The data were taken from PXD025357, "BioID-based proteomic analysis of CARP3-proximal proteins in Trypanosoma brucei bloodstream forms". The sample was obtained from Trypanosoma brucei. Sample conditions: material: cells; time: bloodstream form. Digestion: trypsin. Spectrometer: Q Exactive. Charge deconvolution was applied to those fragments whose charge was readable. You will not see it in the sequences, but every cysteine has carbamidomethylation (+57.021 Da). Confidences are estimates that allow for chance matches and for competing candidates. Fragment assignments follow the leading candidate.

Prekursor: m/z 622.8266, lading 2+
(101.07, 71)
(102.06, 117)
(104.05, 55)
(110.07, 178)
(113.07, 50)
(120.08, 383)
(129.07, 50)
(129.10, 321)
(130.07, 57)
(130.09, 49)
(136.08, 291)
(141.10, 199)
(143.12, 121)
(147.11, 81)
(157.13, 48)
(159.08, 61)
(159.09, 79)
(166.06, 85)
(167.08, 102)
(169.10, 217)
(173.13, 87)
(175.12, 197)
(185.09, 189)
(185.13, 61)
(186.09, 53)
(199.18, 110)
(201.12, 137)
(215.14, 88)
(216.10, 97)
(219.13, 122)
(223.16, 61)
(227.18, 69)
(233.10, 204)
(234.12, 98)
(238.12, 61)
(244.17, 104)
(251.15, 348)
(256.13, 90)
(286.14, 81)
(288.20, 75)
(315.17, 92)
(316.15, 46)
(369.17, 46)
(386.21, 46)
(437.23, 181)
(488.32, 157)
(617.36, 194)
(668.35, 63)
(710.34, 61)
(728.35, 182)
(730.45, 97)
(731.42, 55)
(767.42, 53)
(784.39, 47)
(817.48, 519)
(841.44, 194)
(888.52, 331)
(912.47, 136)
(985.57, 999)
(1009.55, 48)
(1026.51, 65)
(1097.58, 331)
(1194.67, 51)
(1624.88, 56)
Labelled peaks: 219.13 y2 +TV; 251.15 b2 +LH; 437.23 b3 +W; 728.35 b6 +FSG; 841.44 b7 +I; 912.47 b8 +A; 201.12 y2-H2O; 315.17 y3-H2O; 316.15 y3-NH3; 386.21 y4-H2O; 710.34 b6-H2O; 223.16 a2; 110.07 H immonium; 120.08 F immonium; 159.09 W immonium
Top hit: LHWFSGIANTV
Chance of being right: 99%
Calculated monoisotopic mass: 1243.6350 Da; Bonds covered: 6 of 10; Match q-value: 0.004; From protein: Sodium stibogluconate resistance protein (Tb07.27E10.660, Q57ZF5); Protein's organism: Trypanosoma brucei; Observed mass: 1243.639 Da; Specificity: one end was not made by the enzyme